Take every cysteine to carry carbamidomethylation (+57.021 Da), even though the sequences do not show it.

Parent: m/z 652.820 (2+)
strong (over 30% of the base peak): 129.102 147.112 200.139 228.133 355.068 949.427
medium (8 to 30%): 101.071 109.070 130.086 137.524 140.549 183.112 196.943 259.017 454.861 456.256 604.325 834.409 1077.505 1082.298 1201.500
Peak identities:
147.112  y1 +K
604.325  y5
834.409  y7 +TE
1077.505  y9 +QD
228.133  b2 +NL
129.102  y1-H2O
130.086  y1-NH3
200.139  a2
101.071  Imm-Q
What it could be: {"NLQDTETEVQK": "90%"}
PTMs: none
Bond coverage: 4 of 10
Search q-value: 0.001
From protein: Methyl-accepting protein (BATR1942_02705, A0ABM5LUT3)
Position in protein: 327-337
Protein's organism: Bacillus atrophaeus
Stretches of unproven order: N1-L2, Q3-D4, T5-E6, T7-Q10

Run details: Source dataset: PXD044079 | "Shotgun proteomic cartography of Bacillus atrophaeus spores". The sample comes from Bacillus atrophaeus ATCC 9372. Sample conditions: strain: ATCC 9372; material: spores; extract: SDS-PAGE single band, trypsin digest. Enzyme: trypsin. The peptides were measured on Q Exactive HF.